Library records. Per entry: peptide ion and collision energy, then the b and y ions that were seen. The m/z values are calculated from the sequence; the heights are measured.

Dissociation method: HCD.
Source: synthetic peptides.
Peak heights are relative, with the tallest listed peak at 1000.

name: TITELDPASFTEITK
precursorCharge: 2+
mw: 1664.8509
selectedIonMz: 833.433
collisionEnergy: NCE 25
ms2:
- [147.113, 16, "y(1)"]
- [215.139, 219, "b(2)"]
- [248.160, 67, "y(2)"]
- [316.187, 101, "b(3)"]
- [361.245, 32, "y(3)"]
- [445.229, 172, "b(4)"]
- [490.287, 15, "y(4)"]
- [497.266, 75, "y(9)++"]
- [554.780, 9, "y(10)++"]
- [558.313, 80, "b(5)"]
- [591.335, 36, "y(5)"]
- [611.322, 11, "y(11)++"]
- [673.340, 175, "b(6)"]
- [675.843, 13, "y(12)++"]
- [726.367, 188, "y(13)++"]
- [738.403, 52, "y(6)"]
- [825.435, 66, "y(7)"]
- [841.430, 16, "b(8)"]
- [896.472, 33, "y(8)"]
- [928.462, 6, "b(9)"]
- [993.525, 1000, "y(9)"]
- [1075.531, 12, "b(10)"]
- [1108.552, 586, "y(10)"]
- [1221.636, 306, "y(11)"]
- [1305.621, 10, "b(12)"]
- [1350.679, 133, "y(12)"]
- [1418.705, 9, "b(13)"]
- [1451.726, 321, "y(13)"]

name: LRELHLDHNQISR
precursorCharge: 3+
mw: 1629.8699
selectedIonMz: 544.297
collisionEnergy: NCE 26
ms2:
- [175.119, 284, "y(1)"]
- [262.151, 90, "y(2)"]
- [270.192, 38, "b(2)"]
- [325.193, 408, "b(5)++"]
- [375.235, 128, "y(3)"]
- [377.701, 921, "y(6)++"]
- [381.735, 167, "b(6)++"]
- [399.235, 111, "b(3)"]
- [435.215, 338, "y(7)++"]
- [439.248, 1000, "b(7)++"]
- [491.757, 494, "y(8)++"]
- [503.294, 314, "y(4)"]
- [507.778, 398, "b(8)++"]
- [512.319, 103, "b(4)"]
- [560.286, 110, "y(9)++"]
- [564.799, 343, "b(9)++"]
- [616.828, 171, "y(10)++"]
- [617.337, 690, "y(5)"]
- [628.828, 205, "b(10)++"]
- [649.378, 420, "b(5)"]
- [681.350, 103, "y(11)++"]
- [685.370, 112, "b(11)++"]
- [728.886, 55, "b(12)++"]
- [754.395, 367, "y(6)"]
- [762.462, 149, "b(6)"]
- [869.422, 285, "y(7)"]
- [877.489, 391, "b(7)"]
- [982.506, 62, "y(8)"]

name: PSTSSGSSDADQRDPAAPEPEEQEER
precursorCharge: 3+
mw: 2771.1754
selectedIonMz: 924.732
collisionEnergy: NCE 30
ms2:
- [175.119, 193, "y(1)"]
- [185.092, 534, "b(2)"]
- [286.140, 199, "b(3)"]
- [304.162, 241, "y(2)"]
- [373.172, 236, "b(4)"]
- [458.704, 283, "y(7)++"]
- [460.204, 103, "b(5)"]
- [561.263, 162, "y(4)"]
- [571.752, 231, "y(9)++"]
- [604.257, 44, "b(7)"]
- [607.270, 109, "y(10)++"]
- [638.774, 37, "b(13)++"]
- [690.305, 156, "y(5)"]
- [691.315, 116, "y(12)++"]
- [696.287, 242, "b(14)++"]
- [780.332, 119, "b(16)++"]
- [806.316, 92, "b(9)"]
- [815.851, 234, "b(17)++"]
- [819.348, 44, "y(6)"]
- [826.879, 43, "y(14)++"]
- [890.908, 902, "y(15)++"]
- [916.401, 1000, "y(7)"]
- [928.898, 103, "b(19)++"]
- [948.422, 87, "y(16)++"]
- [983.940, 367, "y(17)++"]
- [992.380, 170, "b(11)"]
- [1041.454, 80, "y(18)++"]
- [1041.946, 192, "b(21)++"]
- [1045.443, 80, "y(8)"]
- [1084.970, 172, "y(19)++"]
- [1128.486, 126, "y(20)++"]
- [1142.496, 858, "y(9)"]
- [1156.997, 407, "y(21)++"]
- [1200.513, 271, "y(22)++"]
- [1213.533, 183, "y(10)"]
- [1244.029, 254, "y(23)++"]
- [1294.553, 303, "y(24)++"]
- [1338.069, 165, "y(25)++"]
- [1381.623, 486, "y(12)"]
- [1391.567, 56, "b(14)"]
- [1630.694, 88, "b(17)"]

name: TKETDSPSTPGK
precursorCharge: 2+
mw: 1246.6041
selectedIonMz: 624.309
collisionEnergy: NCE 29
ms2:
- [147.113, 80, "y(1)"]
- [204.134, 83, "y(2)"]
- [230.150, 507, "b(2)"]
- [301.187, 723, "y(3)"]
- [359.193, 280, "b(3)"]
- [402.235, 68, "y(4)"]
- [460.240, 49, "b(4)"]
- [573.786, 212, "y(11)++"]
- [575.267, 202, "b(5)"]
- [586.320, 229, "y(6)"]
- [662.299, 80, "b(6)"]
- [673.352, 329, "y(7)"]
- [788.378, 192, "y(8)"]
- [846.384, 26, "b(8)"]
- [889.426, 448, "y(9)"]
- [947.432, 293, "b(9)"]
- [1018.469, 1000, "y(10)"]
- [1101.506, 22, "b(11)"]

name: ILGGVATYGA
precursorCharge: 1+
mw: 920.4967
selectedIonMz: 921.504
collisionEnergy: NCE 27
ms2:
- [227.175, 364, "b(2)"]
- [310.140, 576, "y(3)"]
- [341.218, 584, "b(4)"]
- [411.187, 320, "y(4)"]
- [440.287, 920, "b(5)"]
- [482.225, 466, "y(5)"]
- [511.324, 1000, "b(6)"]
- [612.372, 828, "b(7)"]
- [695.336, 472, "y(8)"]
- [775.435, 664, "b(8)"]
- [808.420, 279, "y(9)"]
- [832.456, 363, "b(9)"]